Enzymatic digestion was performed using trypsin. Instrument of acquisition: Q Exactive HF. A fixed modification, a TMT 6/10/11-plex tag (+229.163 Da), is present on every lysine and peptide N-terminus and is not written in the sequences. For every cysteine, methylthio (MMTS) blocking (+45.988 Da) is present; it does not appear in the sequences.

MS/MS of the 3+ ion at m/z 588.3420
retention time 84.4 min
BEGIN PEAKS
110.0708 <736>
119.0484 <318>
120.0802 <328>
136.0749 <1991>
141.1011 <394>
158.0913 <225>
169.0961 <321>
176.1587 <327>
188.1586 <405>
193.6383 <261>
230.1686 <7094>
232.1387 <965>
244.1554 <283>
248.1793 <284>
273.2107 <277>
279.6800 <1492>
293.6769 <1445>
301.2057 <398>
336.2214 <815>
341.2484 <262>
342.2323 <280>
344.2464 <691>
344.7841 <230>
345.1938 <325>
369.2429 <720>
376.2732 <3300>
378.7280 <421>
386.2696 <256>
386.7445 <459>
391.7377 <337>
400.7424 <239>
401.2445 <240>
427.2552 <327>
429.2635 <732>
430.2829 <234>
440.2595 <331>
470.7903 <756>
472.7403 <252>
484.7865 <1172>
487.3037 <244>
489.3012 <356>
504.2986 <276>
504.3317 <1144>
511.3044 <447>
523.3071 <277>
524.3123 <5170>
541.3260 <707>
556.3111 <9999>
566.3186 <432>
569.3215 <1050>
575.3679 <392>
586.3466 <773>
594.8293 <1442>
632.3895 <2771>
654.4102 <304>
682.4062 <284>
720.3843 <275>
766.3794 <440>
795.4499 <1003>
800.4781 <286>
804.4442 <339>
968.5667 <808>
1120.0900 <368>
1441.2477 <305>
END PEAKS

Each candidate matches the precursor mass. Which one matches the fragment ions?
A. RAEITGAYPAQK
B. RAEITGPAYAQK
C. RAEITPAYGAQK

C

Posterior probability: 0.99
Ions assigned: {"imm Y": 136.0749, "b1^2": 193.6383, "cleaved tag": 230.1686, "y2-NH3^2": 244.1554, "b3^2": 293.6769, "y1": 376.2732, "b1": 386.2696, "b5-H2O^2": 391.7377, "b5^2": 400.7424, "b5^2 iso1": 401.2445, "b6-H2O^2": 440.2595, "b7^2": 484.7865, "y2-NH3": 487.3037, "y2": 504.3317, "b8^2": 566.3186, "b3-NH3": 569.3215, "y3": 575.3679, "b3": 586.3466, "b9^2": 594.8293, "y4": 632.3895, "b4-NH3": 682.4062, "y5": 795.4499, "b5": 800.4781, "b7": 968.5667}